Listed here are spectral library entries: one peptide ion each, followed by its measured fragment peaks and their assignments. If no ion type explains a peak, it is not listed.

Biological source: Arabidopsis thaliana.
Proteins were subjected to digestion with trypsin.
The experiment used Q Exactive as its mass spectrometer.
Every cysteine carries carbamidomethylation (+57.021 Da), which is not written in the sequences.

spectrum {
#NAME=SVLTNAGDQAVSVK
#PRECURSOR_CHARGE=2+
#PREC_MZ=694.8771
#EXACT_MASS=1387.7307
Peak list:
(187.109,100) b2, (159.114,98) a2, (803.431,84) y8
(874.468,59) y9, (988.512,57) y10, (333.215,56) y3
(1089.563,54) y11, (147.114,28) y1, (215.141,25) LT internal
(432.285,25) y4, (300.193,24) b3, (129.103,22) y1-H2O
(1202.652,21) y12, (631.383,20) y6, (503.323,15) y5
(216.099,15) TN internal, (130.087,14) y1-NH3, (746.413,13) y7
(971.481,11) y10-NH3, (383.230,10) b4-H2O, (1072.536,10) y11-NH3
(401.240,9) b4, (372.154,9) AGDQ internal, (329.184,8) LTN internal
(614.351,8) y6-NH3, (287.137,8) TNA internal, (400.223,7) LTNA internal
(197.129,7) LT-H2O internal, (186.089,7) NA internal, (1185.625,6) y12-NH3
(246.183,6) y2, (311.173,6) LTN-H2O internal, (593.317,4) y12-NH3++
(586.322,4) b6, (592.819,4) y12-H2O++, (940.445,3) b10-NH3
(158.093,3) NA-CO internal, (129.066,3) AG internal, (198.089,3) TN-H2O internal
(568.312,3) b6-H2O, (171.114,2) AV internal
}
Match probability: 99%

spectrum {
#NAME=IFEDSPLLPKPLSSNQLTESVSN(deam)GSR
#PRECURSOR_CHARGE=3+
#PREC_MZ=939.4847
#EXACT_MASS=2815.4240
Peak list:
(120.082,100) imm(F), (319.174,68) y3, (937.426,64) y9
(233.166,56) a2, (261.161,39) b2, (707.335,36) y7
(521.233,34) y5, (1050.515,32) y10, (836.378,31) y8
(951.484,31) y18++, (175.120,27) y1, (1032.504,23) y10-H2O
(1676.809,21) y16, (839.412,19) y16++ 13C, (1113.100,18) y21++
(434.203,18) y4, (838.917,16) y16++, (897.467,15) b8-H2O
(802.407,14) b7, (1156.607,14) y22++, (620.306,13) y6
(1901.991,13) y18, (245.130,12) y2-NH3, (1466.675,11) y14
(1008.029,11) y19++, (1278.662,11) y24++, (915.481,10) b8
(324.231,10) PLL internal, (689.322,10) b6
}
Match probability: 99%

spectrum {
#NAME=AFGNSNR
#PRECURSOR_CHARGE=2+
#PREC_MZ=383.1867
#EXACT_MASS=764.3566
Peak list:
(547.261,100) y5, (120.082,92) imm(F), (191.119,50) a2
(175.120,19) y1, (490.239,11) y4, (694.329,8) y6
(219.114,8) b2, (376.198,5) y3, (177.103,5) FG-CO internal
(158.093,4) y1-NH3, (473.211,4) y4-NH3, (205.098,3) FG internal
(272.137,3) y2-NH3, (529.250,2) y5-H2O, (359.167,2) y3-NH3
(347.669,2) y6++, (289.163,2) y2, (172.073,1) GN internal
(677.303,1) y6-NH3, (276.136,1) b3
}
Match probability: 99%